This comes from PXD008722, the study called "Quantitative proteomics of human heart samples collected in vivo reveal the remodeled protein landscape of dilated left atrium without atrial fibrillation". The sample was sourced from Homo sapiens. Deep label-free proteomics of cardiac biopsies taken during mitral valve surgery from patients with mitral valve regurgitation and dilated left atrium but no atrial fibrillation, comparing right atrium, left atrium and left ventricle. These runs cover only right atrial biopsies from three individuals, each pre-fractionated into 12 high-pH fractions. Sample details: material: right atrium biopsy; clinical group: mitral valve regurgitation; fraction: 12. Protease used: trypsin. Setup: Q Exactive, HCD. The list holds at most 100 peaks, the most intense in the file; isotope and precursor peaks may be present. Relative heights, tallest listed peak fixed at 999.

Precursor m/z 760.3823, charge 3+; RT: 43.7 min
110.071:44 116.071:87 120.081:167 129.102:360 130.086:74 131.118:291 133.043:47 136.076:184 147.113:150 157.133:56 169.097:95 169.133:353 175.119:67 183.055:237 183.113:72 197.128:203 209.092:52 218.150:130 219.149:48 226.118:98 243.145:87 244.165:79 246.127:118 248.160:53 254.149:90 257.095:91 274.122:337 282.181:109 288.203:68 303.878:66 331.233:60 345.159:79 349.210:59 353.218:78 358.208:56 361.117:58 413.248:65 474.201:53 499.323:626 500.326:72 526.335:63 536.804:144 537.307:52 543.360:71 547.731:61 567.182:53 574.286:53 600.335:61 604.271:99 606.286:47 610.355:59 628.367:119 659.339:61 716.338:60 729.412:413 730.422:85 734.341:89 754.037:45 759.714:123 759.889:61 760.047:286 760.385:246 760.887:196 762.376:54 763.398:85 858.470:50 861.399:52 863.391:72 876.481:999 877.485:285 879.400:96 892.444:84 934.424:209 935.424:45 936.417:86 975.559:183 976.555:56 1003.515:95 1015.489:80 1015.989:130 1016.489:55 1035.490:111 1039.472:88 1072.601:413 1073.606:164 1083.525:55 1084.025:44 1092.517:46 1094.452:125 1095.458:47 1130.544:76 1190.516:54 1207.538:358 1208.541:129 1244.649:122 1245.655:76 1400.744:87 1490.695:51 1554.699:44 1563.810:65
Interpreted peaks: imm. F 120.081, y1-H2O 129.102, y1-NH3 130.086, imm. C(cam) 133.043, imm. Y 136.076, y1 147.113, internal PA 169.097, internal PV-CO 169.133, internal PV 197.128, y2 218.150, internal NK 243.145, a2 246.127, b2 274.122, internal PAI 282.181, y3 331.233, b3 345.159, internal PAIA 353.218, internal C(cam)AE 361.117, b4 474.201, y5 499.323, y5 13C 500.326, y10^2 536.804, y10^2 13C 537.307, internal PVFTE 574.286, b11^2 604.271, y6-H2O 610.355, y6 628.367, b6 716.338, y7 729.412, y7 13C 730.422, precursor^3 760.385, y8-H2O 858.470, b7-H2O 861.399, y8 876.481, y8 13C 877.485, b7 879.400, b8 936.417, y19^2 1003.515, b9 1035.490, y10 1072.601, y10 13C 1073.606, y20^2 1083.525, y20^2 13C 1084.025, b10 1092.517, b11-NH3 1190.516, b11 1207.538, b11 13C 1208.541, y12 1244.649, y12 13C 1245.655, y14 1400.744, y15 1563.810
Hits:
#1 IC(cam)AENKYGVGDPVFTEPAIAK	99%
PTMs: carbamidomethylation on C2 | Formula: C102H159N25O32S | Protein: Titin (TTN, Q8WZ42) | Protein positions: 20389-20409 | Taxon: Homo sapiens | Precursor neutral mass: 2278.125 Da